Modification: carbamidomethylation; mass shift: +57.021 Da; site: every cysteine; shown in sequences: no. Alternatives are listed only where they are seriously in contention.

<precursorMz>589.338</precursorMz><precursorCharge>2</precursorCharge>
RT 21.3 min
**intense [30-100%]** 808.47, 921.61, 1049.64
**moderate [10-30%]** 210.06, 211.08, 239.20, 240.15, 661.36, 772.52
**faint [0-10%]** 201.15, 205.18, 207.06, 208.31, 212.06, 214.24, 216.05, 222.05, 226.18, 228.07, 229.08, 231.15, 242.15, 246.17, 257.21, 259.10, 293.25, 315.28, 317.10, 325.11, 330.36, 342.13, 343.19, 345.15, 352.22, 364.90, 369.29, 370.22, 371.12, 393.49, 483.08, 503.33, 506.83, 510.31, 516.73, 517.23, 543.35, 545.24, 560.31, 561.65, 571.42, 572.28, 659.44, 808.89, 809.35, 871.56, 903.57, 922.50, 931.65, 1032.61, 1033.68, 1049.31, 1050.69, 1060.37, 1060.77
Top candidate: KQIFTNTVAR
P(correct): 0.99
Alternatives: none found
Cleavages seen: 7 of 9; Protein match: A-kinase anchor protein 11 (AKAP11, Q9UKA4); Protein's organism: Homo sapiens; Stretches of unproven order: N6-T7, A9-R10
Fragment annotation: 246.17 = y2, 345.15 = y3, 560.31 = y5, 661.36 = y6, 808.47 = y7, 921.61 = y8, 1049.64 = y9, 257.21 = b2, 370.22 = b3, 517.23 = b4, 543.35 = y5-NH3, 903.57 = y8-H2O, 1032.61 = y9-NH3, 239.20 = b2-H2O, 240.15 = b2-NH3, 352.22 = b3-H2O, 371.12 = b3 M+1, 922.50 = y8 M+1, 1033.68 = y9-NH3 M+1, 1050.69 = y9 M+1

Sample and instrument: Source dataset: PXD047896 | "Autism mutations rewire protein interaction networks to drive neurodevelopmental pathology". Sample organism: Homo sapiens. Digestion: trypsin. Fragmentation was done with HCD. Low-resolution MS/MS; allow 0.5 m/z on fragment masses.